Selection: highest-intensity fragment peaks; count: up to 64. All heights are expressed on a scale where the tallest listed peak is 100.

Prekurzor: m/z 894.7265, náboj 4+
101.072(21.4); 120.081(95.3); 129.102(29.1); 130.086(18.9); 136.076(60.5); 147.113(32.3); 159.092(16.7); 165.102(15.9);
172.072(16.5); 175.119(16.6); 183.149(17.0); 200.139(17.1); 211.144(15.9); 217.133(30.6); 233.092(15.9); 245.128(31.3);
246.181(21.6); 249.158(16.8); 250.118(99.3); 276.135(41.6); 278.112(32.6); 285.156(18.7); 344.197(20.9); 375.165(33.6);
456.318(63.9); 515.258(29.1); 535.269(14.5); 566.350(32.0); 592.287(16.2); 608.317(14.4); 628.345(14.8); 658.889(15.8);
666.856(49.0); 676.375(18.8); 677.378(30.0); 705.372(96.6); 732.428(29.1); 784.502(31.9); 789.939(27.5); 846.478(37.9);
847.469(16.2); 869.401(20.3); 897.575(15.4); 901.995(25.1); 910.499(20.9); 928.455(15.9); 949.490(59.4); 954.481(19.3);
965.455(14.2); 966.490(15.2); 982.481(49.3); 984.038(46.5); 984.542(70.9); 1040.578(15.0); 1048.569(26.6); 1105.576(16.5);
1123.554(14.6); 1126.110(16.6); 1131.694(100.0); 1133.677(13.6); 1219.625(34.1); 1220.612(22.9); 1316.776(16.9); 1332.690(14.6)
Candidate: NYPPGPWGLPFVGNIFQLDFGQPHLSIQPLVK, probability 0.99
Mods: none | Chemical formula: C173H251N41O42 | Monoisotopic mass: 3574.8765 Da | Precursor mass error: +0.1 ppm | Bonds covered: 18 of 31 | Protein: Cytochrome P450 2J6 (Cyp2j6, O54750) | Organism: Mus musculus | Neutral mass: 3574.877 Da | Order not fixed by the main ion series: N1-Y2, P4-G8, P10-V12, G13-N14, G21-Q22, P23-H24, S26-Q28, P29-L30
Assignments:
101.072(21.4) imm(Q); 120.081(95.3) imm(F); 129.102(29.1) y1-H2O; 130.086(18.9) y1-NH3; 136.076(60.5) imm(Y); 147.113(32.3) y1; 159.092(16.7) imm(W); 165.102(15.9) unassigned;
172.072(16.5) internal GN; 175.119(16.6) unassigned; 183.149(17.0) internal LP-CO; 200.139(17.1) unassigned; 211.144(15.9) internal LP; 217.133(30.6) internal PF-CO; 233.092(15.9) unassigned; 245.128(31.3) internal PF;
246.181(21.6) y2; 249.158(16.8) unassigned; 250.118(99.3) a2; 276.135(41.6) internal FQ; 278.112(32.6) b2; 285.156(18.7) internal GNI; 344.197(20.9) internal PFV; 375.165(33.6) b3;
456.318(63.9) y4; 515.258(29.1) internal PFVGN; 535.269(14.5) internal PPGPW; 566.350(32.0) y10 2+; 592.287(16.2) internal PPGPWG; 608.317(14.4) internal PGPWGL; 628.345(14.8) internal PFVGNI; 658.889(15.8) y12 2+;
666.856(49.0) unassigned; 676.375(18.8) internal PHLSIQ; 677.378(30.0) unassigned; 705.372(96.6) unassigned; 732.428(29.1) y13 2+; 784.502(31.9) y7; 789.939(27.5) y14 2+; 846.478(37.9) y15 2+;
847.469(16.2) unassigned; 869.401(20.3) b8; 897.575(15.4) y8; 901.995(25.1) y16-NH3 2+; 910.499(20.9) y16 2+; 928.455(15.9) unassigned; 949.490(59.4) unassigned; 954.481(19.3) a9;
965.455(14.2) b9-NH3; 966.490(15.2) unassigned; 982.481(49.3) b9; 984.038(46.5) y17 2+; 984.542(70.9) y17 2+ isotope; 1040.578(15.0) y18 2+; 1048.569(26.6) unassigned; 1105.576(16.5) unassigned;
1123.554(14.6) unassigned; 1126.110(16.6) y20 2+; 1131.694(100.0) y10; 1133.677(13.6) unassigned; 1219.625(34.1) unassigned; 1220.612(22.9) unassigned; 1316.776(16.9) y12; 1332.690(14.6) unassigned

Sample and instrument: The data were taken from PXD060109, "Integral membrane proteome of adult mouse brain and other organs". Origin (species): Mus musculus. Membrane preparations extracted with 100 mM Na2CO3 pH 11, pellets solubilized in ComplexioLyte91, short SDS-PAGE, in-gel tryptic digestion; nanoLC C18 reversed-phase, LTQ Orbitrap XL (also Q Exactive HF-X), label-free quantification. Recorded for this sample: genotype: wild type; material: intestine; extract: integral membrane fraction (carbonate-extracted); time: adult. Peptides were generated by digestion with trypsin.